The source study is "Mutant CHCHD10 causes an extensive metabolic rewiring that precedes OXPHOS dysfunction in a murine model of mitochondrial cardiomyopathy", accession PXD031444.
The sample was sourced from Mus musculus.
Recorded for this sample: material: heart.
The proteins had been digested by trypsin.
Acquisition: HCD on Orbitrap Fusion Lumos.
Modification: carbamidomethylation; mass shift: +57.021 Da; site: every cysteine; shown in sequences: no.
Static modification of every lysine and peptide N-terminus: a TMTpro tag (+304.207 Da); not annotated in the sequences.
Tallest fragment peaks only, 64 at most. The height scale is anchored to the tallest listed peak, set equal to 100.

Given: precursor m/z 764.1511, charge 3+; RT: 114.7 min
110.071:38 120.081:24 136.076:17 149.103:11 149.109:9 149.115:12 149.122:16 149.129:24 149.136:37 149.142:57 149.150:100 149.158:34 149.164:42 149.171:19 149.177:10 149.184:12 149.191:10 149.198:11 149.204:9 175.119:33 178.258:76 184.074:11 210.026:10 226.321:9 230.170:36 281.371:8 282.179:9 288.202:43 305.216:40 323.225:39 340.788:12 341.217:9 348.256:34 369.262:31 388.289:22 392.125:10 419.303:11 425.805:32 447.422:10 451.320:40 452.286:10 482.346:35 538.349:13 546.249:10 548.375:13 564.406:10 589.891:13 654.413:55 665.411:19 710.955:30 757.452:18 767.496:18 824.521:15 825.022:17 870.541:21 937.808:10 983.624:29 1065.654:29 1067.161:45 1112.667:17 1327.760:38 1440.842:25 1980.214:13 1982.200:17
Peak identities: 654.413 b6 2+, 288.202 y2, 305.216 tag ion, 1327.760 y11, 482.346 b3 2+, 175.119 y1, 425.805 b2 2+, 369.262 b1 2+, 710.955 b7 2+, 983.624 y8, 1440.842 y12, 870.541 y7, 757.452 y6, 767.496 b8 2+, 825.022 b9 2+ isotope, 1112.667 y9, 824.521 b9 2+, 589.891 b5 2+, 341.217 int ILN
Peptide matches: {"KIISQEILNLIELR": "very high, 99%"}
Elemental formula: C92[13C]14H186N22[15N]4O28; Calculated mass: 2289.4281 Da; Precursor error: +1.5 ppm; Matched intensity: 34%; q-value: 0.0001; Measured neutral mass: 2289.431 Da; Order not shown by the fragments: S4-Q5, L10-E12